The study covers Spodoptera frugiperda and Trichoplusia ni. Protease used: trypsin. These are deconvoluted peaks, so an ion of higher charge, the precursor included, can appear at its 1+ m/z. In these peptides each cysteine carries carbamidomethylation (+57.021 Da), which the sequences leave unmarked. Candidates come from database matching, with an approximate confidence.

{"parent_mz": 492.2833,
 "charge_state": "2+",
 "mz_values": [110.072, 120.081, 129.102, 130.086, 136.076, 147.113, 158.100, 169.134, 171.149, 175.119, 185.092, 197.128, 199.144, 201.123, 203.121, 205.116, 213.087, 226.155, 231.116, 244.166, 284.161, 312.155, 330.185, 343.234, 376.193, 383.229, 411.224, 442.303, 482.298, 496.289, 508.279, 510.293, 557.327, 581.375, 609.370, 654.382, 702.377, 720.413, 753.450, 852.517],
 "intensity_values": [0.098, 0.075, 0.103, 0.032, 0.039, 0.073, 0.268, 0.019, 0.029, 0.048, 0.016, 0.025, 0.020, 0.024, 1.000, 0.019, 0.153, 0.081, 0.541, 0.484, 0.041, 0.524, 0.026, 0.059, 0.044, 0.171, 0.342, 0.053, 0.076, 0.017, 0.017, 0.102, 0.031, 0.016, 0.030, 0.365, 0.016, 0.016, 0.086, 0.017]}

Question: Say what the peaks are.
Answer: y1 147.113 | y2 244.166 | y3 343.234 | y4 442.303 | y5 557.327 | y6 654.382 | y7 753.450 | y8 852.517 | b2 231.116 | b3 330.185 | y1-H2O 129.102 | y1-NH3 130.086 | y2-H2O 226.155 | a2 203.121 | internal VP-CO 169.134 | internal VV-CO 171.149 | internal PD-CO 185.092 | internal VP 197.128 | internal VV 199.144 | internal PD 213.087 | internal VPD 312.155 | internal VVPD 411.224 | internal PDVVP 508.279

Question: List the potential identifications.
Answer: MVVPDVVPK, probability 99%

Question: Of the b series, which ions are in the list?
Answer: b2 and b3.

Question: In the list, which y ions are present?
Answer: y1, y2, y3, y4, y5, y6, y7 and y8.

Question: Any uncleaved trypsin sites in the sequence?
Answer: It has none.